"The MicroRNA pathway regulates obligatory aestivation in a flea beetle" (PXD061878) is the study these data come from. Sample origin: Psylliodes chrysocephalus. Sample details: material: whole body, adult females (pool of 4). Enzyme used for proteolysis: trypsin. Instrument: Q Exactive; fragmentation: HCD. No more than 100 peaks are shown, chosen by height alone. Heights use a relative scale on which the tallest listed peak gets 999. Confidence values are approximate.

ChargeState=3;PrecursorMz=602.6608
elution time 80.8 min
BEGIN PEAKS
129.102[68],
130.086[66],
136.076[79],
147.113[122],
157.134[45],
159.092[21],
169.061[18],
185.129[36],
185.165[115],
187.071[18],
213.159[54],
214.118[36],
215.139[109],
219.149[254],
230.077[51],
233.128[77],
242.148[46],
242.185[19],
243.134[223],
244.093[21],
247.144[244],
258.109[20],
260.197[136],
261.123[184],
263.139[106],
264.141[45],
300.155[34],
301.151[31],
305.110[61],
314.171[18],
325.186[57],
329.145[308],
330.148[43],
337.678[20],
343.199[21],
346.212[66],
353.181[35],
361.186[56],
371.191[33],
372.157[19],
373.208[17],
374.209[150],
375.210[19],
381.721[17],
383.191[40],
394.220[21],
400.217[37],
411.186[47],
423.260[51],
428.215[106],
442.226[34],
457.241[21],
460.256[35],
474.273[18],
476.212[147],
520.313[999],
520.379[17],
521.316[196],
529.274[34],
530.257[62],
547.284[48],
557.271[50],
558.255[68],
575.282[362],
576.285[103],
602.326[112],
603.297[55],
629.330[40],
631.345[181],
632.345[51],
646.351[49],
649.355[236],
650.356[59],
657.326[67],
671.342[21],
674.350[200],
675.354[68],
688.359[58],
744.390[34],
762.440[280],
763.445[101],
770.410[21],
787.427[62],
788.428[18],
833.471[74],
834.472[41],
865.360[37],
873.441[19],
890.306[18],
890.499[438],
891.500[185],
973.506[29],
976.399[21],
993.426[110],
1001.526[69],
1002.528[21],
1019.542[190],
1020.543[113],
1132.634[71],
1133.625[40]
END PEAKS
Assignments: 147.113 is y1 +K, 260.197 is y2 +L, 423.260 is y3 +Y, 520.313 is y4 +P, 649.355 is y5 +E, 762.440 is y6 +L, 381.721 is y6^2+, 833.471 is y7 +A, 890.499 is y8 +G, 1019.542 is y9 +E, 1132.634 is y10 +L, 247.144 is b2 +VF, 346.212 is b3 +V, 460.256 is b4 +N, 575.282 is b5 +D, 674.350 is b6 +V, 787.427 is b7 +L, 973.506 is b9 +EG, 129.102 is y1-H2O, 130.086 is y1-NH3, 242.185 is y2-H2O, 631.345 is y5-H2O, 373.208 is y6-NH3^2+, 1001.526 is y9-H2O, 557.271 is b5-H2O, 558.255 is b5-NH3, 657.326 is b6-NH3, 770.410 is b7-NH3, 219.149 is a2, 547.284 is a5, 646.351 is a6, 157.134 is int AL-CO, 169.061 is int EG-H2O, 185.129 is int AL, 185.165 is int VL-CO, 187.071 is int EG, 213.159 is int VL, 214.118 is int VN, 215.139 is int LE-CO, 230.077 is int ND, 233.128 is int PY-CO, 242.148 is int GAL, 243.134 is int LE, 258.109 is int EGA, 261.123 is int PY, 300.155 is int LEG, 314.171 is int ALE, 329.145 is int VND, 361.186 is int FVN, 371.191 is int LEGA, 374.209 is int PYL, 428.215 is int VNDV, 442.226 is int NDVL, 476.212 is int FVND, 136.076 is imm(Y), 330.148 is int VND iso1, 375.210 is int PYL iso1, 521.316 is y4 iso1, 576.285 is b5 iso1, 632.345 is y5-H2O iso1, 650.356 is y5 iso1, 675.354 is b6 iso1, 763.445 is y6 iso1, 788.428 is b7 iso1, 834.472 is y7 iso1, 891.500 is y8 iso1, 1002.528 is y9-H2O iso1, 1020.543 is y9 iso1
Best hit: VFVNDVLEGALEPYLK, 0.99
Modifications: none
Formula: C85H132N18O25
Calculated monoisotopic mass: 1804.9611 Da
Mass error: -0.3 ppm
Matched intensity: 85%
Backbone bonds with an ion: 14 of 15
Protein's organism: Psylliodes chrysocephalus
Specificity: one end was not made by the enzyme
Order taken from the database: V1-F2